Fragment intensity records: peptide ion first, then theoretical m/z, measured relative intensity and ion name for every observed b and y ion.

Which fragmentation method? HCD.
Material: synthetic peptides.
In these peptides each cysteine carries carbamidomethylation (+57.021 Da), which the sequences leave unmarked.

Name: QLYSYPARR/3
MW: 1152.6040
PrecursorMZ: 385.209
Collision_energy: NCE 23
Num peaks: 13
175.119 2 y1
242.150 2 b2
250.159 9 y4(2+)
331.220 1 y2
331.690 13 y5(2+)
375.206 75 y6(2+)
402.257 1 y3
405.213 1 b3
456.738 100 y7(2+)
490.253 1 b8(2+)
499.310 3 y4
513.280 10 y8(2+)
749.405 1 y6

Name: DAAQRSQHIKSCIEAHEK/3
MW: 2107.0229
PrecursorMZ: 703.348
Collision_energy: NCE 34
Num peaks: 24
147.113 66 y1
187.071 25 b2
258.108 20 b3
276.155 30 y2
413.214 38 y3
447.712 100 b8(2+)
484.251 34 y4
504.254 23 b9(2+)
542.268 17 b5
551.271 23 y9(2+)
568.302 39 b10(2+)
607.814 22 y10(2+)
613.294 21 y5
726.378 16 y6
757.359 80 b7
812.897 33 b14(2+)
848.415 53 b15(2+)
886.409 21 y7
894.418 90 b8
916.945 28 b16(2+)
961.487 23 y16(2+)
973.441 71 y8
1007.502 35 b9
1101.536 49 y9

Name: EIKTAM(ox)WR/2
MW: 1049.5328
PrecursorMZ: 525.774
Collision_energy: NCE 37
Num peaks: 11
175.119 22 y1
243.134 5 b2
345.678 6 b6(2+)
361.198 17 y2
404.710 32 y6(2+)
461.252 2 y7(2+)
508.234 11 y3
543.314 1 b5
579.271 41 y4
680.318 100 y5
808.413 37 y6

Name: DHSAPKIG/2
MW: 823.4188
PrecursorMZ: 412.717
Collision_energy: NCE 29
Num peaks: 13
189.123 56 y2
253.093 100 b2
318.659 21 b6(2+)
340.125 15 b3
355.203 24 y7(2+)
375.201 34 b7(2+)
411.162 42 b4
414.271 32 y4
485.308 13 y5
508.215 11 b5
572.340 37 y6
636.310 47 b6
749.394 9 b7

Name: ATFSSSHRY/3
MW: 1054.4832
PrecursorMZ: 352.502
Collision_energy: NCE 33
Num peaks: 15
173.092 11 b2
182.081 2 y1
238.124 10 y3(2+)
281.640 13 y4(2+)
325.156 14 y5(2+)
338.182 15 y2
359.661 4 b7(2+)
368.672 14 y6(2+)
442.206 3 y7(2+)
475.241 24 y3
562.273 36 y4
649.305 59 y5
718.315 10 b7
736.337 100 y6
883.406 3 y7

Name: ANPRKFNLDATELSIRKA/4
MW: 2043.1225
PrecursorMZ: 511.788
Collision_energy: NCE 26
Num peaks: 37
186.087 28 b2
218.150 2 y2
244.171 4 y4(2+)
287.687 20 y5(2+)
344.229 47 y6(2+)
357.706 3 b6(2+)
374.251 9 y3
408.751 3 y7(2+)
414.727 3 b7(2+)
439.241 1 b4
453.233 1 b12(3+)
459.274 4 y8(2+)
471.269 3 b8(2+)
487.335 21 y4
493.272 3 y13(3+)
494.793 14 y9(2+)
519.939 3 b14(3+)
528.783 12 b9(2+)
552.306 18 y10(2+)
564.301 9 b10(2+)
567.336 4 b5
574.367 75 y5
588.004 2 y15(3+)
608.848 10 y11(2+)
609.667 3 b16(3+)
614.825 18 b11(2+)
620.355 100 y16(3+)
652.366 6 b17(3+)
658.369 19 y17(3+)
665.870 8 y12(2+)
679.347 69 b12(2+)
687.451 17 y6
714.405 1 b6
735.889 7 b13(2+)
739.404 3 y13(2+)
779.405 2 b14(2+)
917.541 1 y8

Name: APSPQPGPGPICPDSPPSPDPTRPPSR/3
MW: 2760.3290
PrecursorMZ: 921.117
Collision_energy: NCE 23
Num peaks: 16
169.097 6 b2
256.129 7 b3
405.733 70 y7(2+)
456.257 6 y4
481.241 40 b5
635.315 5 b7
652.341 8 y12(2+)
695.857 75 y13(2+)
810.458 6 y7
986.981 6 y18(2+)
1064.018 18 y20(2+)
1092.529 7 y21(2+)
1141.055 100 y22(2+)
1253.611 14 y24(2+)
1297.127 12 y25(2+)
1371.636 20 b14

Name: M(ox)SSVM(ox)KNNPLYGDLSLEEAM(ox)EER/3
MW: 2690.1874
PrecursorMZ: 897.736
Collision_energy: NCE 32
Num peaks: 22
175.119 33 y1
235.075 64 b2
304.162 24 y2
322.107 15 b3
421.175 15 b4
462.699 69 b8(2+)
511.226 68 b9(2+)
511.727 24 y8(2+)
567.768 24 b10(2+)
580.240 20 y4
649.299 26 b11(2+)
651.277 40 y5
735.324 29 b13(2+)
780.319 59 y6
909.362 93 y7
924.391 89 b8
1022.446 70 y8
1109.478 100 y9
1134.528 21 b10
1222.562 17 y10
1394.610 68 y12
1557.674 37 y13

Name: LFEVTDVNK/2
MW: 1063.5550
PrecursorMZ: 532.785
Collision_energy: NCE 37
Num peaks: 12
147.113 14 y1
261.156 100 y2
261.160 100 b2
288.653 1 y5(2+)
360.224 27 y3
390.202 9 b3
475.251 19 y4
576.299 41 y5
675.367 35 y6
804.410 41 y7
804.414 41 b7
951.478 14 y8

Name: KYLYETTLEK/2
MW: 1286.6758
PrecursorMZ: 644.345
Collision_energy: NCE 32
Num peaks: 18
147.113 24 y1
276.155 20 y2
292.166 20 b2
389.239 14 y3
405.250 15 b3
490.287 14 y4
568.313 5 b4
580.298 3 y9(2+)
591.335 23 y5
697.356 5 b5
720.377 26 y6
798.403 3 b6
883.441 66 y7
899.451 10 b7
996.525 100 y8
1012.535 11 b8
1141.578 11 b9
1159.588 68 y9

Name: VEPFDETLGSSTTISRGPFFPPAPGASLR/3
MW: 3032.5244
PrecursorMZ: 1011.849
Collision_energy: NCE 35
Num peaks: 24
175.119 43 y1
229.118 33 b2
288.203 6 y2
300.677 3 y6(2+)
326.171 8 b3
433.248 22 y9(2+)
600.346 26 y6
768.436 31 y8
778.920 13 y15(2+)
865.489 69 y9
885.986 6 y17(2+)
936.510 24 y18(2+)
980.026 22 y19(2+)
1012.557 69 y10
1023.542 27 y20(2+)
1052.053 100 y21(2+)
1108.595 47 y22(2+)
1159.119 30 y23(2+)
1159.626 98 y11
1223.640 27 y24(2+)
1256.679 8 y12
1281.153 28 y25(2+)
1313.700 13 y13
1403.214 11 y27(2+)

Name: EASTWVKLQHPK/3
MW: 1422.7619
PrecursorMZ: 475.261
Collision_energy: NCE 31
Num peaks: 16
147.113 35 y1
191.116 8 y3(2+)
201.087 8 b2
244.166 64 y2
375.735 28 y6(2+)
381.224 15 y3
425.269 61 y7(2+)
509.283 19 y4
518.309 100 y8(2+)
568.832 65 y9(2+)
612.348 94 y10(2+)
622.367 40 y5
639.336 8 b11(2+)
647.867 19 y11(2+)
750.462 44 y6
849.531 21 y7

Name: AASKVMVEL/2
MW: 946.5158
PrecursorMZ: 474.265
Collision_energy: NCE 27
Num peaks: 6
132.102 100 y1
143.081 17 b2
261.145 10 y2
588.317 38 b6
805.449 25 y7
816.428 46 b8